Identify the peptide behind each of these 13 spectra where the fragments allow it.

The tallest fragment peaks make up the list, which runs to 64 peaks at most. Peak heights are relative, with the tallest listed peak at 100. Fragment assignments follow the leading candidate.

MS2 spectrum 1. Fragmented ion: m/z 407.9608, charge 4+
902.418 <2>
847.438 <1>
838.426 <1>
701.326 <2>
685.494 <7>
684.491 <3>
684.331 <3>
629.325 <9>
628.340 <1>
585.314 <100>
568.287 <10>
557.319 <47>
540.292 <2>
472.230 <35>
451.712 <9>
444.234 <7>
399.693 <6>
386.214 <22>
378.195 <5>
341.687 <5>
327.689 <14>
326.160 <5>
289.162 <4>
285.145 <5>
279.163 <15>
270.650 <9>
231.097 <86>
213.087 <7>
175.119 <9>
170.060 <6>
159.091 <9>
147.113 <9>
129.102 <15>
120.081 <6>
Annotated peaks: 120.081 [imm F]; 175.119 [y1]; 289.162 [y2]; 378.195 [b6++]; 386.214 [y3]; 451.712 [b7++]; 628.340 [y5]; 902.418 [b7]
Likeliest peptide: KFLHDNM[+15.9949]VEIPNR [90%]
Elemental formula: C71H113N21O21S; Precursor mass error: +0.0 ppm; Explained intensity: 12%; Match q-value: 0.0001; Protein: DNA ligase 3 (LIG3, P49916); Measured neutral mass: 1627.814 Da; Stretches of unproven order: K1-N6, E9-I10

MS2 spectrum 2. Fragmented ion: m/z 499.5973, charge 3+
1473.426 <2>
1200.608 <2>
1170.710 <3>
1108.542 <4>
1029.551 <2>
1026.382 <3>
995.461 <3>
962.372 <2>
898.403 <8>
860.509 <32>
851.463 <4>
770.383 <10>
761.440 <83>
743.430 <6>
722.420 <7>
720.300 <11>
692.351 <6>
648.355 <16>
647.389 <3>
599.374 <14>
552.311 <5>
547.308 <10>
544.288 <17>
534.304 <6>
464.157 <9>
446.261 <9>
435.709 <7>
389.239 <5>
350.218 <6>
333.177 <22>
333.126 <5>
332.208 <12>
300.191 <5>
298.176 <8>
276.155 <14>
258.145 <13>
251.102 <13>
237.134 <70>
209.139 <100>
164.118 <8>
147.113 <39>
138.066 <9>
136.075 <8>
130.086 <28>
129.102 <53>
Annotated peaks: 129.102 [y1-H2O]; 130.086 [y1-NH3]; 136.075 [imm Y]; 147.113 [y1]; 258.145 [y2-H2O]; 276.155 [y2]; 300.191 [y5++]; 389.239 [y3]; 599.374 [y5]; 898.403 [b7]; 995.461 [b8]; 1108.542 [b9]
Likeliest peptide: KFAEMYQPLLEK [90%]
Elemental formula: C70H109N15O19S; Precursor mass error: -2.9 ppm; Explained intensity: 27%; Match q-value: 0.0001; Protein: Nucleosome assembly protein 1-like 2 (NAP1L2, Q9ULW6); Measured neutral mass: 1495.770 Da; Stretches of unproven order: K1-Q7

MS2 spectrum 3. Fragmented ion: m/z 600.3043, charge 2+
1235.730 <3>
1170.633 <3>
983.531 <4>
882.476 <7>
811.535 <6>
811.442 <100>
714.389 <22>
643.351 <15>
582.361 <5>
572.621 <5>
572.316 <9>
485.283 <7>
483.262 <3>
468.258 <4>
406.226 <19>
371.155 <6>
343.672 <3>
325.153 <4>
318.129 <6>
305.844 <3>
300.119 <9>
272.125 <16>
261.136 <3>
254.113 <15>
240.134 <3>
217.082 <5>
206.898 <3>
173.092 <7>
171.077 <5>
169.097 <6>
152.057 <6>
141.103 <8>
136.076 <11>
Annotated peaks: 173.092 [TA internal]; 217.082 [b2]; 254.113 [AAE-H2O internal]; 272.125 [AAE internal]; 300.119 [b3-H2O]; 318.129 [b3]; 371.155 [b4-H2O]; 406.226 [y8++]; 483.262 [y10-H2O++]; 811.442 [y8]; 882.476 [y9]; 983.531 [y10]
Likeliest peptide: SETAAAAEHKGK [65%]; or SEATAAAEHKGK [10%]; or something else [25%]
The order of two neighbouring residues is in doubt.
Measured neutral mass: 1198.594 Da

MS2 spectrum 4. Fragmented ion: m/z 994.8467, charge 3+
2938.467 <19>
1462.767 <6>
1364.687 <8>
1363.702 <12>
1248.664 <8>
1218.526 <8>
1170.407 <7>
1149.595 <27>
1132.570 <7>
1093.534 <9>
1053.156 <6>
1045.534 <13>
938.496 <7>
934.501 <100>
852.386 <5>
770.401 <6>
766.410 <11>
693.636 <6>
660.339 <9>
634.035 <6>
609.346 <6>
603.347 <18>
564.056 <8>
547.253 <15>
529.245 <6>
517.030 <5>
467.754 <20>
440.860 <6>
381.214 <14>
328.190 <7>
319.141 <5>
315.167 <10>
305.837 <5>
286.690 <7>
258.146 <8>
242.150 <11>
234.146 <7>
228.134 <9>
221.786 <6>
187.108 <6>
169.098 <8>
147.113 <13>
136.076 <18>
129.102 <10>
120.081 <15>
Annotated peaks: 120.081 [imm F]; 129.102 [y1-H2O]; 136.076 [imm Y]; 147.113 [y1]; 169.098 [PA internal]; 187.108 [VS internal]; 228.134 [LN internal]; 242.150 [LQ internal]; 258.146 [y2-NH3]; 315.167 [INS internal]; 319.141 [NGF internal]; 328.190 [LVD internal]; 467.754 [y8++]; 547.253 [PAYSQ internal]; 603.347 [y5]; 660.339 [PAYSQI internal]; 766.410 [y6]; 852.386 [b8]; 934.501 [y8]; 1045.534 [y9-NH3]; 1093.534 [b10]; 1132.570 [y10-NH3]; 1149.595 [y10]; 1248.664 [y11]; 1462.767 [y13]
Likeliest peptide: GELNGFYALQINSLVDVSQPAYSQIQK [90%]
Elemental formula: C134H208N34O43; Precursor mass error: +1.6 ppm; Explained intensity: 71%; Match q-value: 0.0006; Protein: RecQ-mediated genome instability protein 1 (RMI1, Q9H9A7); Measured neutral mass: 2981.518 Da; Stretches of unproven order: G1-A8, L9-Q10, I11-L14, V15-D16, S18-Q19, P20-A21, S23-Q26

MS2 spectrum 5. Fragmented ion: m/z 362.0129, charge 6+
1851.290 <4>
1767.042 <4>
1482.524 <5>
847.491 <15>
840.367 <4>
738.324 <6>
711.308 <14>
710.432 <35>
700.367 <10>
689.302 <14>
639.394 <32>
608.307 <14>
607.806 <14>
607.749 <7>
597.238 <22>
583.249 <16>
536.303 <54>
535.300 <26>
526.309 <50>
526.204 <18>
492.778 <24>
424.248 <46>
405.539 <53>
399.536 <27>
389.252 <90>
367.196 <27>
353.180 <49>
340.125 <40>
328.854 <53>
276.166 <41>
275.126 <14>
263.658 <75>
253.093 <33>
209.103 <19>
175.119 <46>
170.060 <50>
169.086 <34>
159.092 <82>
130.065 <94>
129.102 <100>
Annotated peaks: 159.092 [imm W]; 175.119 [y1]; 209.103 [HA internal]; 253.093 [DH internal]; 263.658 [y4++]; 275.126 [HH internal]; 276.166 [y2]; 328.854 [y8+++]; 340.125 [SDH internal]; 367.196 [y9+++]; 389.252 [y3]; 405.539 [y10+++]; 424.248 [y7++]; 492.778 [y8++]; 526.204 [SDHW internal]; 526.309 [y4]; 583.249 [b6]; 607.806 [y10++]; 608.307 [y10++ M+1]; 639.394 [y5]; 710.432 [y6]; 840.367 [b8]; 847.491 [y7]
Likeliest peptide: SGVSDHWALDDHHALHLTR [99%]
Elemental formula: C94H139N31O29; Precursor mass error: -0.8 ppm; Explained intensity: 62%; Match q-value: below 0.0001; Protein: Methylcrotonoyl-CoA carboxylase beta chain, mitochondrial (MCCC2, Q9HCC0); Measured neutral mass: 2166.034 Da; Stretches of unproven order: S1-H6, W7-A8

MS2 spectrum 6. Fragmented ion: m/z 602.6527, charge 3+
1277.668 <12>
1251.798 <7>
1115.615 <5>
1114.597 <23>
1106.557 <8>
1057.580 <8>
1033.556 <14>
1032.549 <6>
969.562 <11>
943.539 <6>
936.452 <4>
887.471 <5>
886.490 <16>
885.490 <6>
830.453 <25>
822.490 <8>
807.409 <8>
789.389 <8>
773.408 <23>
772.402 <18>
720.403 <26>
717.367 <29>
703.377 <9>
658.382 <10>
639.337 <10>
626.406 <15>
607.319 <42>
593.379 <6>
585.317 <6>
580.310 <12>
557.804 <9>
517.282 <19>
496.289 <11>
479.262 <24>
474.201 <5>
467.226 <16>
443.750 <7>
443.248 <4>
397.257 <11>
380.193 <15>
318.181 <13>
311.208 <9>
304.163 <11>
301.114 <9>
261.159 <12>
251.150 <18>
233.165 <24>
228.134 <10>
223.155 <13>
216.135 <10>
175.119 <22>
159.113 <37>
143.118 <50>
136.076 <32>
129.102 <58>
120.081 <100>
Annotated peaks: 120.081 [imm F]; 129.102 [y1-H2O]; 216.135 [b2]; 443.750 [y7++]; 517.282 [b9++]; 773.408 [b7]; 886.490 [y7]; 1033.556 [b9]
Likeliest peptide: SKSIIDEFLHINDFK [90%]
Elemental formula: C83H128N20O25; Precursor mass error: +0.2 ppm; Explained intensity: 26%; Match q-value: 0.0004; Protein: Eukaryotic translation initiation factor 4 gamma 3 (EIF4G3, O43432); Measured neutral mass: 1804.936 Da; Stretches of unproven order: S1-K2, S3-E7, H10-K15

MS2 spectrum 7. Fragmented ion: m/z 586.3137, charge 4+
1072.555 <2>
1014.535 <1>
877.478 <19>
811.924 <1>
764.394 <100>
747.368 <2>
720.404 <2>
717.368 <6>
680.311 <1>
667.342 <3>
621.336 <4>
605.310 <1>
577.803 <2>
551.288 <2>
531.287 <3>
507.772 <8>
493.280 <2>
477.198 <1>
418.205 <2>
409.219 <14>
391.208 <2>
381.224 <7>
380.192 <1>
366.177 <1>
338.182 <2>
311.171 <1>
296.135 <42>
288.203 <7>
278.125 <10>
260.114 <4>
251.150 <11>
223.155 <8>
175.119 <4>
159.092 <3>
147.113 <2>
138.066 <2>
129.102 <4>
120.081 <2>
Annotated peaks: 159.092 [imm W]; 175.119 [y1]; 223.155 [a2]; 251.150 [b2]; 311.171 [b5++]; 380.192 [b3]; 418.205 [y3]; 493.280 [b4]; 531.287 [y4]; 605.310 [y10++]; 621.336 [b5]; 717.368 [y5]; 720.404 [b6]; 811.924 [y14++]; 1072.555 [y9]
Likeliest peptide: HIEIQVLGDKHGNALWLNER [99%]
Elemental formula: C104H164N32O30; Precursor mass error: -1.5 ppm; Explained intensity: 18%; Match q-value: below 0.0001; Protein: Propionyl-CoA carboxylase alpha chain, mitochondrial (PCCA, P05165); Measured neutral mass: 2341.226 Da; Stretches of unproven order: H1-I2, L7-K10, G12-L15, N18-E19

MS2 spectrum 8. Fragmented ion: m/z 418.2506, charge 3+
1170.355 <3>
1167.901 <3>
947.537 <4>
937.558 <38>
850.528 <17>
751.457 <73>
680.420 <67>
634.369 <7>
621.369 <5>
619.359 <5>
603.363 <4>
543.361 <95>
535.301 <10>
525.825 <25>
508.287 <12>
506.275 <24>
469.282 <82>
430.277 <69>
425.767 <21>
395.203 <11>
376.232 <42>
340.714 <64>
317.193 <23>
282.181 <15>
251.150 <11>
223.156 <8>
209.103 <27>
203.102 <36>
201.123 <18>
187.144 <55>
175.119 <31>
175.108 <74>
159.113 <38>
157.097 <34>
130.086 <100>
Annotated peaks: 175.108 [a2]; 175.119 [y1]; 201.123 [IS internal]; 203.102 [b2]; 209.103 [AH internal]; 223.156 [HL-CO internal]; 251.150 [HL internal]; 317.193 [y3]; 340.714 [y6++]; 376.232 [y7++]; 395.203 [SVAH internal]; 425.767 [y8++]; 430.277 [y4]; 469.282 [y9++]; 525.825 [y10++]; 543.361 [y5]; 680.420 [y6]; 751.457 [y7]; 850.528 [y8]; 937.558 [y9]
Likeliest peptide: TTISVAHLLAAR [99%]
Elemental formula: C55H97N17O16; Precursor mass error: +0.0 ppm; Explained intensity: 72%; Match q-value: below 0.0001; Protein: Protein FAM98A (FAM98A, Q8NCA5); Measured neutral mass: 1251.730 Da; Stretches of unproven order: none

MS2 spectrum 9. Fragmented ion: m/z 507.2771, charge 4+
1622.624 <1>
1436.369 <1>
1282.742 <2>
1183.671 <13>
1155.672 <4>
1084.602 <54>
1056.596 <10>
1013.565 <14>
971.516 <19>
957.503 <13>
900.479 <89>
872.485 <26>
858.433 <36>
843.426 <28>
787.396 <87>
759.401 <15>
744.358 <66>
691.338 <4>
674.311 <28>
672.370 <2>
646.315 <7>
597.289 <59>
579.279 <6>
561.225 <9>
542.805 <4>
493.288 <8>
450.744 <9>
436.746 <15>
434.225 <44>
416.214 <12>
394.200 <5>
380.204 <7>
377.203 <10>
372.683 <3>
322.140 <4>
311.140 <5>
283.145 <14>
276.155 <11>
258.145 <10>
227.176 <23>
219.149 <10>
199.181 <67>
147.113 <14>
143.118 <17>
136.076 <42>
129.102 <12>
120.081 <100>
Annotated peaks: 120.081 [imm F]; 129.102 [y1-H2O]; 136.076 [imm Y]; 147.113 [y1]; 199.181 [a2]; 227.176 [b2]; 258.145 [y2-H2O]; 276.155 [y2]; 283.145 [FY-CO internal]; 311.140 [FY internal]; 322.140 [YGT internal]; 372.683 [y6++]; 377.203 [y3]; 394.200 [b7++]; 416.214 [y4-H2O]; 434.225 [y4]; 450.744 [b8++]; 542.805 [b10++]; 579.279 [y5-H2O]; 597.289 [y5]; 672.370 [b6]; 744.358 [y6]; 759.401 [a7]; 787.396 [b7]; 843.426 [y7]; 872.485 [a8]; 900.479 [b8]; 1013.565 [b9]; 1084.602 [b10]; 1155.672 [a11]; 1183.671 [b11]; 1282.742 [b12]
Likeliest peptide: IISSDRDLLAVVFYGTEK [99%]
Elemental formula: C92H148N22O29; Precursor mass error: +0.5 ppm; Explained intensity: 82%; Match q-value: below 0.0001; Protein: X-ray repair cross-complementing protein 6 (XRCC6, P12956); Measured neutral mass: 2025.079 Da; Stretches of unproven order: S3-R6

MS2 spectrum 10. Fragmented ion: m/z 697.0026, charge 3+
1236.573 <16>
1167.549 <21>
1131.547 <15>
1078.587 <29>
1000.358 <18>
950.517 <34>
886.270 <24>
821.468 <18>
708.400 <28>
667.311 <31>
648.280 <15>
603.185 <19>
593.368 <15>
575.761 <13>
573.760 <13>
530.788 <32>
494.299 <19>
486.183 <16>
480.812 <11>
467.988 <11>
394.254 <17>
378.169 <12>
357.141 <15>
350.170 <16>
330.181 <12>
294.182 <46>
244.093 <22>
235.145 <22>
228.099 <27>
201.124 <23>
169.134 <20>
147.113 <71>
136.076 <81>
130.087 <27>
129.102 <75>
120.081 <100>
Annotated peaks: 129.102 [y1-H2O]; 130.087 [y1-NH3]; 136.076 [imm Y]; 147.113 [y1]; 201.124 [y2-NH3]; 228.099 [b2]; 244.093 [NE internal]; 357.141 [b3]; 378.169 [DVY internal]; 486.183 [b4]; 494.299 [y4]; 530.788 [y9-H2O++]; 593.368 [y5]; 708.400 [y6]; 821.468 [y7]; 950.517 [y8]; 1078.587 [y9]
Likeliest peptide: [+42.0106]-ANEEDDPVVQEIDVYLAK [99%]
Elemental formula: C91H141N21O35; Precursor mass error: -1.9 ppm; Explained intensity: 55%; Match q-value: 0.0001; Protein: DNA-directed RNA polymerase III subunit RPC5 (POLR3E, Q9NVU0); Measured neutral mass: 2087.986 Da; Stretches of unproven order: A1-N2, D5-V9, Y15-A17

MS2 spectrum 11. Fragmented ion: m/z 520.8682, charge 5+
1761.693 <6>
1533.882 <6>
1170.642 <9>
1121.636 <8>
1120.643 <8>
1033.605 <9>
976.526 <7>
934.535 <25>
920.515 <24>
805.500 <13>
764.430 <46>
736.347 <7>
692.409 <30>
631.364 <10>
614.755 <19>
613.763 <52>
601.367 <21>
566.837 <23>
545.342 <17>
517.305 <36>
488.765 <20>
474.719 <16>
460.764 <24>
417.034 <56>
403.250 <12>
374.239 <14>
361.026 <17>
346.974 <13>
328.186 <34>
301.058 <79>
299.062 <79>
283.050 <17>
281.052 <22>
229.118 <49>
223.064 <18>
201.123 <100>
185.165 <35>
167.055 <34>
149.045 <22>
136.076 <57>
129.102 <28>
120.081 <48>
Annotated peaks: 120.081 [imm F]; 136.076 [imm Y]; 328.186 [VID internal]; 403.250 [y6++]; 460.764 [y7++]; 474.719 [b9++]; 517.305 [y8++]; 545.342 [y4]; 566.837 [y9++]; 613.763 [b11++]; 631.364 [y10++]; 692.409 [y5]; 805.500 [y6]; 920.515 [y7]; 1033.605 [y8]
Likeliest peptide: NTHATTHNAYDLEVIDIFKIER [90%]
Elemental formula: C115H178N32O37; Precursor mass error: +0.6 ppm; Explained intensity: 35%; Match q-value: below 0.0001; Protein: Poly [ADP-ribose] polymerase 1 (PARP1, P09874); Measured neutral mass: 2599.305 Da; Stretches of unproven order: N1-A9, Y10-D11, K19-R22

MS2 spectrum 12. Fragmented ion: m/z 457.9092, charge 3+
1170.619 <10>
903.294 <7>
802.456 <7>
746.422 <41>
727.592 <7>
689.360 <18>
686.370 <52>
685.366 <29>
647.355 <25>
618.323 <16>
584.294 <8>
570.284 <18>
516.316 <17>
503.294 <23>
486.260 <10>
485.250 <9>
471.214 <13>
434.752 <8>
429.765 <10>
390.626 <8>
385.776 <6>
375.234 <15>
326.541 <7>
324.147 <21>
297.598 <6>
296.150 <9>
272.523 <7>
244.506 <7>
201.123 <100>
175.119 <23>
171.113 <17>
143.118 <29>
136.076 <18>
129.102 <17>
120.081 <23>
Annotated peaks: 120.081 [imm F]; 175.119 [y1]; 296.150 [a2]; 324.147 [b2]; 375.234 [y3]; 471.214 [b3]; 503.294 [y4]; 570.284 [b4]; 618.323 [y5]; 689.360 [y6]
Likeliest peptide: HWFVLADQSLR [99%]
Elemental formula: C64H94N18O16; Precursor mass error: -2.7 ppm; Explained intensity: 28%; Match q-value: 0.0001; Protein: Myosin phosphatase Rho-interacting protein (MPRIP, Q6WCQ1); Measured neutral mass: 1370.706 Da; Stretches of unproven order: H1-W2, S9-L10

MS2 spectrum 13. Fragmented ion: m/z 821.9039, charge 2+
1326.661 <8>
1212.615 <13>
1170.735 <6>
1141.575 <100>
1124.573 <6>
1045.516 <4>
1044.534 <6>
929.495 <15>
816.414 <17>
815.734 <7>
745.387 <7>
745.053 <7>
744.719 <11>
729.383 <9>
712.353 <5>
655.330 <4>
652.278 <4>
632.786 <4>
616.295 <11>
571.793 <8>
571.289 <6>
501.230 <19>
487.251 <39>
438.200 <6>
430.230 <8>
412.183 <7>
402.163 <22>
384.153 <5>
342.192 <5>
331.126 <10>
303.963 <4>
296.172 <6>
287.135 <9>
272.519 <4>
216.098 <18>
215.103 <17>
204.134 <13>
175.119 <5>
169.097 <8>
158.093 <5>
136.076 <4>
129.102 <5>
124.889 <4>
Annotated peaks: 136.076 [imm Y]; 158.093 [y1-NH3]; 175.119 [y1]; 216.098 [b2]; 655.330 [y11-NH3++]; 929.495 [y7]; 1044.534 [y8]; 1212.615 [y10]; 1326.661 [y11]
Likeliest peptide: QSTNPADNYHLARR [85%]; or something else [15%]
Elemental formula: C68H107N25O23; Precursor mass error: -2.4 ppm; Explained intensity: 16%; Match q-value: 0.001; Protein: Transcription initiation factor TFIID subunit 8 (TAF8, Q7Z7C8); Measured neutral mass: 1641.793 Da; Stretches of unproven order: Q1-S2, P5-A6, N8-R13
Probably mixed in: VDTNAPDLSLEGPEGK, 2+, precursor 821.40. Ions: 204.134 [y2]; 215.103 [b2]; 430.230 [y4]; 487.251 [y5]; 501.230 [b5]; 616.295 [y6]; 816.414 [y8]; 1141.575 [y11]

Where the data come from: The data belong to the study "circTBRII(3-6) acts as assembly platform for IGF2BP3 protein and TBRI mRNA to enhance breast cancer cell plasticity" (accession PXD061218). The sample was sourced from Homo sapiens. Enzymatic digestion was performed using trypsin. Fragmentation: HCD; instrument: Orbitrap Exploris 480.